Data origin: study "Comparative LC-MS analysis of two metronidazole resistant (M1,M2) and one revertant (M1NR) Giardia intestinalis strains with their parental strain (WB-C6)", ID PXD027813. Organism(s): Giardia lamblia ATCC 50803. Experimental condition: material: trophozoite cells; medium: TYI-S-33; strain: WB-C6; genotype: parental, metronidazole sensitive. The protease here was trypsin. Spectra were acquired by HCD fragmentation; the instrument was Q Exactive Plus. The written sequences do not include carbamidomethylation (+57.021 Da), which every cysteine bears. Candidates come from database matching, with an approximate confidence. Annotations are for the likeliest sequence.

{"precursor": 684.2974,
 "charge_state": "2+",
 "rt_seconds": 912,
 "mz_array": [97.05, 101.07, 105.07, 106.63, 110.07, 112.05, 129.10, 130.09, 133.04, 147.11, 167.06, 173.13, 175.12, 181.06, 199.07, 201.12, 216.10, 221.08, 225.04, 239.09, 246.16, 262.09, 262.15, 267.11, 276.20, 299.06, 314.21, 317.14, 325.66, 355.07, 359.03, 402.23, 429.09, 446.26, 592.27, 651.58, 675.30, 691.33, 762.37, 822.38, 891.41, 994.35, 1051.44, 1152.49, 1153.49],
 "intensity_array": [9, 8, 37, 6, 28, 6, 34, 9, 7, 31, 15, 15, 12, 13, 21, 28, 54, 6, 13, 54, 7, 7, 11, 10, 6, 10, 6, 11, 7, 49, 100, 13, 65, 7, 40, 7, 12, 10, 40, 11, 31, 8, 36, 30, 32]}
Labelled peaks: y1 +R at 175.12 | y2 +S at 262.15 | y5 +NSE at 592.27 | y6 +V at 691.33 | y7 +A at 762.37 | y8 +E at 891.41 | y9 +C at 1051.44 | y10 +T at 1152.49 | b2 +SQ at 216.10 | b3 +T at 317.14 | b2-NH3 at 199.07 | precursor-H2O^2+ at 675.30 | imm Q at 101.07 | imm C(cam) at 133.04 | y10 M+1 at 1153.49
Shortlist:
- SQTCEAVNSESR: 99%
Elemental formula: C51H86N18O24S
Monoisotopic mass: 1366.5783 Da
Error: +1.4 ppm
Matched intensity: 37%
Bond coverage: 8 of 11
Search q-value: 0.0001
Neutral mass: 1366.580 Da
Order not shown by the fragments: S1-Q2, N8-E10